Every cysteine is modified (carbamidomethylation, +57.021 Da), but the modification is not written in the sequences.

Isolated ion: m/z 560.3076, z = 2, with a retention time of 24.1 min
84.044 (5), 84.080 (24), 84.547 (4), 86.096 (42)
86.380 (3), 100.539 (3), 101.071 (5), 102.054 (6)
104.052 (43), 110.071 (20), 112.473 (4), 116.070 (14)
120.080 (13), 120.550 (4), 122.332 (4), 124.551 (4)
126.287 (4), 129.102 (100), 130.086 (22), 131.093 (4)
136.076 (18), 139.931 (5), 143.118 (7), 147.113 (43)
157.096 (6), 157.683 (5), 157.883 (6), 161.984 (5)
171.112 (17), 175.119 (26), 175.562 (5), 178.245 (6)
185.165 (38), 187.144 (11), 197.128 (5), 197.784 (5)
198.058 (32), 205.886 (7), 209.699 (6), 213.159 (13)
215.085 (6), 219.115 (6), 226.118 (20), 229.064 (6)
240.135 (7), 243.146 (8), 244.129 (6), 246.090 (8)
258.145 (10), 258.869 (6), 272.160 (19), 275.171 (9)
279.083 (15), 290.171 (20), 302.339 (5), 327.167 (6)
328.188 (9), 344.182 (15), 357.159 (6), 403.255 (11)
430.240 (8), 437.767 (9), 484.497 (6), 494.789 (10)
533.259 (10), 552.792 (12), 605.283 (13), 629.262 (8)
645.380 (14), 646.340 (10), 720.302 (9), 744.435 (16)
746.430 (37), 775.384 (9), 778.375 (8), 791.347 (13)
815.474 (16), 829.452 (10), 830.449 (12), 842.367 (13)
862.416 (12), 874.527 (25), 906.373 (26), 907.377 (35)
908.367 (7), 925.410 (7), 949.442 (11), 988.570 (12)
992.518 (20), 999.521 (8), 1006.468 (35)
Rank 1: MNKTELIE[Methyl]K (prob. 90%)
PTMs: methylation on E8 | Chemical formula: C48H86N12O16S | Calculated monoisotopic mass: 1118.6005 Da | Precursor error: +0.1 ppm | Measured neutral mass: 1118.601 Da | Order not fixed by the main ion series: E5-L6
Fragment assignments: immonium E-H2O (84.044), immonium K-NH3 (84.080), immonium L/I (86.096), immonium E (102.054), immonium M (104.052), y(1)-H2O (129.102), y(1)-NH3 (130.086), y(1) (147.113), b(2)-NH3 (229.064), b(2) (246.090), y(2)-H2O (272.160), y(2) (290.171), TEL internal (344.182), b(3)-NH3 (357.159), y(3) (403.255), y(7)++ (437.767), y(8)++ (494.789), y(5) (645.380), y(6) (746.430), b(7) (830.449), y(7) (874.527), y(8) (988.570)

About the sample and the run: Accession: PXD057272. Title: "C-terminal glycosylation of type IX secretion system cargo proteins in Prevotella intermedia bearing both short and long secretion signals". The sample was taken from Prevotella intermedia ATCC 25611 = DSM 20706. Recorded for this sample: strain: ATCC 25611; medium: brain-heart infusion and tryptic soy broth with hemin, vitamin K and cysteine; time: 24 h growth. The digest was prepared with trypsin. Mass spectrometer used: Orbitrap Fusion Lumos.